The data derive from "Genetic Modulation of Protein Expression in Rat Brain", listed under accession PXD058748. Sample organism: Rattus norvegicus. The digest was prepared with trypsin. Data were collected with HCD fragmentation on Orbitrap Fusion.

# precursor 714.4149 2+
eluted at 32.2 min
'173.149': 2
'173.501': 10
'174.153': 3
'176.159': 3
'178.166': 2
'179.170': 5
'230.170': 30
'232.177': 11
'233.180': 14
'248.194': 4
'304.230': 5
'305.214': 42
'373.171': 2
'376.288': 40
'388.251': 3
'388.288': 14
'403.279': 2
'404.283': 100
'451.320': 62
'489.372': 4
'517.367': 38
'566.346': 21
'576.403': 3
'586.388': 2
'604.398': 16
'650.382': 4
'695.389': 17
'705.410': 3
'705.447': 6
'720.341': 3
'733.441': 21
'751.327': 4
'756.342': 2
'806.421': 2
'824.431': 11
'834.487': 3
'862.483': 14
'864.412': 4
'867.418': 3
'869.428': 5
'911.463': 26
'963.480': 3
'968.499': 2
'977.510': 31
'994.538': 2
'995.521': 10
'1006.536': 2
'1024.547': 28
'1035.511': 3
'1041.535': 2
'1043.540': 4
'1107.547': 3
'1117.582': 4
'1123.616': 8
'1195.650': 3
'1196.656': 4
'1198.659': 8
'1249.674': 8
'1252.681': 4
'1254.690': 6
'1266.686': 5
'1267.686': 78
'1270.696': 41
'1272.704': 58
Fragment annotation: 451.320 -> y1 | 566.346 -> y2 | 695.389 -> y3 | 824.431 -> y4 | 911.463 -> y5 | 1024.547 -> y6 | 404.283 -> b1 | 517.367 -> b2 | 604.398 -> b3 | 733.441 -> b4 | 862.483 -> b5 | 977.510 -> b6 | 806.421 -> y4-H2O | 1006.536 -> y6-H2O | 586.388 -> b3-H2O | 376.288 -> a1 | 489.372 -> a2 | 576.403 -> a3 | 705.447 -> a4 | 834.487 -> a5 | 705.410 -> precursor-H2O^2 | 305.214 -> intact tag
Ranking:
  (tmtpro)-VLSEEDK(tmtpro), 99%
Theoretical neutral mass: 1426.8165 Da; Mass error: -0.8 ppm; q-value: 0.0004; From protein: Alpha globin (Hba-a3, A0A9K3Y8D0); Position in protein: 2-8; Species: Rattus norvegicus; Observed mass: 1426.815 Da